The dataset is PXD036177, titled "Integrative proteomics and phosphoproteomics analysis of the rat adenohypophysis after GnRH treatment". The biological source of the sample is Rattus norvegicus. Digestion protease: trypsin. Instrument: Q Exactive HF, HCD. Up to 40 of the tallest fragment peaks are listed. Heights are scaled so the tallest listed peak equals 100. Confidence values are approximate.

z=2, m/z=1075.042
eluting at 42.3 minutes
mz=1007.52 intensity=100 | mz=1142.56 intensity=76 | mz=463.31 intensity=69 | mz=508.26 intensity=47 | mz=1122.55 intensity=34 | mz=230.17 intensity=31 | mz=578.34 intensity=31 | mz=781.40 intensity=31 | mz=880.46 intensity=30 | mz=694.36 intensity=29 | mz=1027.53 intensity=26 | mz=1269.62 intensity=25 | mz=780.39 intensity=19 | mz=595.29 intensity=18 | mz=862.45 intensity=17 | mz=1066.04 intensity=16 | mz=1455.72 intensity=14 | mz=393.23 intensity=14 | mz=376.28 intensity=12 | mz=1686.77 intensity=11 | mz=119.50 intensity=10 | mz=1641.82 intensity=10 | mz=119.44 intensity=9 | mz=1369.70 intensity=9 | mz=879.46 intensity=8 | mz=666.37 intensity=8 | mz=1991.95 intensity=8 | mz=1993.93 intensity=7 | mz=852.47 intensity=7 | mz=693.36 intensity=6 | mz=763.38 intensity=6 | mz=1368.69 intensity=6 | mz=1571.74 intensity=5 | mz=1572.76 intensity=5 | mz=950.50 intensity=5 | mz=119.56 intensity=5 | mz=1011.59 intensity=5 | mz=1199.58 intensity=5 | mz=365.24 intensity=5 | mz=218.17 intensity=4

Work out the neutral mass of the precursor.
2148.069 Da, from (m/z − 1.00728) × 2.

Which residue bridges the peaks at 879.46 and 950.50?
Observed 71.04, residue mass 71.04, matched to alanine (A).

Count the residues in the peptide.
Peptide length = 16 residues.

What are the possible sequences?
- (+229.16)-YDSVSVFN(+0.98)GAVSDDSK(+229.16), probability 99%

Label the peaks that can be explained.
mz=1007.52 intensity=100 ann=y8+ | mz=1142.56 intensity=76 ann=b8+ | mz=463.31 intensity=69 ann=y2+ | mz=508.26 intensity=47 ann=b2+ | mz=1122.55 intensity=34 ann=y9+ | mz=230.17 intensity=31 ann=intact tag | mz=578.34 intensity=31 ann=y3+ | mz=781.40 intensity=31 ann=b5+ | mz=880.46 intensity=30 ann=b6+ | mz=694.36 intensity=29 ann=b4+ | mz=1027.53 intensity=26 ann=b7+ | mz=1269.62 intensity=25 ann=y10+ | mz=780.39 intensity=19 ann=y5+ | mz=595.29 intensity=18 ann=b3+ | mz=862.45 intensity=17 ann=b6-H2O+ | mz=1066.04 intensity=16 ann=p-H2O++ | mz=1455.72 intensity=14 ann=y12+ | mz=393.23 intensity=14 ann=b1+ | mz=376.28 intensity=12 ann=y1+ | mz=1686.77 intensity=11 ann=b14+ | mz=119.50 intensity=10 ann=n/a | mz=1641.82 intensity=10 ann=y14+ | mz=119.44 intensity=9 ann=n/a | mz=1369.70 intensity=9 ann=b11+ | mz=879.46 intensity=8 ann=y6+ | mz=666.37 intensity=8 ann=a4+ | mz=1991.95 intensity=8 ann=n/a | mz=1993.93 intensity=7 ann=n/a | mz=852.47 intensity=7 ann=a6+ | mz=693.36 intensity=6 ann=y4+ | mz=763.38 intensity=6 ann=b5-H2O+ | mz=1368.69 intensity=6 ann=y11+ | mz=1571.74 intensity=5 ann=b13+ | mz=1572.76 intensity=5 ann=n/a | mz=950.50 intensity=5 ann=y7+ | mz=119.56 intensity=5 ann=n/a | mz=1011.59 intensity=5 ann=n/a | mz=1199.58 intensity=5 ann=b9+ | mz=365.24 intensity=5 ann=a1+ | mz=218.17 intensity=4 ann=n/a

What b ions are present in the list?
b1, b2, b3, b4, b5, b6, b7, b8, b9, b11, b13 and b14.

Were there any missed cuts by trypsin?
No site was missed.